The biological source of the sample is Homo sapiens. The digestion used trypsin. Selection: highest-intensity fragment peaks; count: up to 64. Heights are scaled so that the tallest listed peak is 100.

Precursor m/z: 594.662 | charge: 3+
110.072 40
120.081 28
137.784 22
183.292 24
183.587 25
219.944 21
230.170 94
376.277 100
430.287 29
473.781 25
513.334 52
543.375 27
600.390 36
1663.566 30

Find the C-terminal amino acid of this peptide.
Lysine, symbol K.

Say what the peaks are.
110.072 (immonium H), 120.081 (immonium F), 230.170 (whole tag), 376.277 (y1), 430.287 (b2), 513.334 (y2), 543.375 (b3), 600.390 (b4)

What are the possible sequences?
[TMT6plex]-SIIGM[Oxidation]IDM[Oxidation]FHK[TMT6plex]
Est. probability: 99%

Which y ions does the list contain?
y1 and y2.

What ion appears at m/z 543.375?
m/z 543.375 is b3: the first 3 residues (SII), charge 1+.

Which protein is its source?
Protein S100-A7A (S100A7A, Q86SG5), residues 9 to 19; the same sequence is also encoded elsewhere (other genes: 1).

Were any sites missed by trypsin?
No missed cleavages.